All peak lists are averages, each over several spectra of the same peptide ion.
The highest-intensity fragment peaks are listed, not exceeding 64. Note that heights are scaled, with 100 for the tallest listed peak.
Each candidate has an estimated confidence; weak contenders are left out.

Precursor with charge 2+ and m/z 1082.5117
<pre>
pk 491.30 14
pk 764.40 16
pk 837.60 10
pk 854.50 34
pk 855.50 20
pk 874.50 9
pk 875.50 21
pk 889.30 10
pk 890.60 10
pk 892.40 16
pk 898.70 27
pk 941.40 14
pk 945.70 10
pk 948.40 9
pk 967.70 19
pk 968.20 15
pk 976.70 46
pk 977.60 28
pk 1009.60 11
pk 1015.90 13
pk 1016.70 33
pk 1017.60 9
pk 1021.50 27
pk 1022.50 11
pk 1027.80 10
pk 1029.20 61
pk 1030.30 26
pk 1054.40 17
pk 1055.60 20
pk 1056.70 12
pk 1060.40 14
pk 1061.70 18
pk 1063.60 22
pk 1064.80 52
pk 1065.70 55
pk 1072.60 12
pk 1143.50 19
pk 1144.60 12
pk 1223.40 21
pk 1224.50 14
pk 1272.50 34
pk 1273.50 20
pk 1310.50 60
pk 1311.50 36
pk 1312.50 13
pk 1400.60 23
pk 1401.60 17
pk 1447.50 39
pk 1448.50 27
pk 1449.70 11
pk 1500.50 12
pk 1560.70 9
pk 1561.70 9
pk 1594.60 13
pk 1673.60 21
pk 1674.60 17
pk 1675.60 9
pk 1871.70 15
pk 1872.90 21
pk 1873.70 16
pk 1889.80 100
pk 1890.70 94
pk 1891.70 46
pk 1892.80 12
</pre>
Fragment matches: y4 491.30, y6 +C[Carbamidomethyl]I 764.40, y7 +Q 892.40, y8 +E 1021.50, y10 +MA 1223.40, y11 +S 1310.50, y12 +H 1447.50, y13 +F 1594.60, y17++ 976.70, b8 854.50, b9 +S 941.40, b10 +M 1072.60, b11 +A 1143.50, b12 +E 1272.50, b13 +Q 1400.60, b14 +C[Carbamidomethyl] 1560.70, b15 +I 1673.60, b17 +TD 1889.80, b18++ +Q 1009.60, b10-H2O 1054.40, b17-H2O 1871.70, b17-NH3 1872.90, b15++ or b8-NH3 837.60, b8 isotope 855.50, y8 isotope 1022.50, b11 isotope 1144.60, y10 isotope 1224.50, b12 isotope 1273.50, y11 isotope 1311.50, b13 isotope 1401.60, y12 isotope 1448.50, b14 isotope 1561.70, b15 isotope 1674.60, b17 isotope 1890.70
Assignment: VIGVSNFHSMAEQC[Carbamidomethyl]ITDQK (99%)
PTMs: carbamidomethylation on C14
Bond coverage: 13 of 18
From protein: Quinone oxidoreductase-like protein 2 (B0BNC9)
Position in protein: 109-127
Species: Rattus norvegicus
Stretches of unproven order: V1-I2, G3-N6, T16-D17

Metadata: This one is from Rattus norvegicus. Fragmented by CID. Fragments were measured at unit resolution, so match them within 0.5 m/z.